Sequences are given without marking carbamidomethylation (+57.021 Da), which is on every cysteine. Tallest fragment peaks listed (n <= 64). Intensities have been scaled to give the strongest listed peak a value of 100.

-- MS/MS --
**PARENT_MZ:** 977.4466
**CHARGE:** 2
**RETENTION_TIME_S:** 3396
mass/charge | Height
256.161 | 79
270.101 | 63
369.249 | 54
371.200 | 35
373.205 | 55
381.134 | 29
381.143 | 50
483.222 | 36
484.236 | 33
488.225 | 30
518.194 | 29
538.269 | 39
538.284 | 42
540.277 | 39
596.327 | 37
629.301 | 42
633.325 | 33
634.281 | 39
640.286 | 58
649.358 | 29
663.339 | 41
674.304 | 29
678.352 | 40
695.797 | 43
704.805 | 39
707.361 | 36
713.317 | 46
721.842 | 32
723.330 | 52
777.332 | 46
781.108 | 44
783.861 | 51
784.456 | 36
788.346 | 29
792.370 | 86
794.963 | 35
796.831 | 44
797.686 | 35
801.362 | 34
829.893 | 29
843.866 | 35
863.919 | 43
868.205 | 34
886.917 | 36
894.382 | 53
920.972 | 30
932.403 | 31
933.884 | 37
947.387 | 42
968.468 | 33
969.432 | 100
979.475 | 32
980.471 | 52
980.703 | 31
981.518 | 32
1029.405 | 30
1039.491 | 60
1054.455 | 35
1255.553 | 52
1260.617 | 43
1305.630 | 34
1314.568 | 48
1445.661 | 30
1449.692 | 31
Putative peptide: (pyro)-QGTELQFEHLNWDPEK, probability 90%
Elemental formula: C88H124N22O29; Mass error: -6.0 ppm; Cleavages seen: 7 of 15; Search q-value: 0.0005; Order not fixed by the main ion series: Q1-T3, E4-L5, F7-L10, P14-K16
Labelled peaks: 373.205 y3+ +PEK, 488.225 y4+ +D, 674.304 y5+ +W, 788.346 y6+ +N, 721.842 y11++, 270.101 b3+ +(pyro)-QGT, 640.286 b6+ +ELQ, 713.317 y11-NH3++, 381.143 b4-H2O+

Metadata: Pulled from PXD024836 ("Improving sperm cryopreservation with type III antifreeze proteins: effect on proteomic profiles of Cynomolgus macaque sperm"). Recorded for this sample: organism: Macaca fascicularis; material: sperm. Digestion: trypsin. The instrument was timsTOF Pro.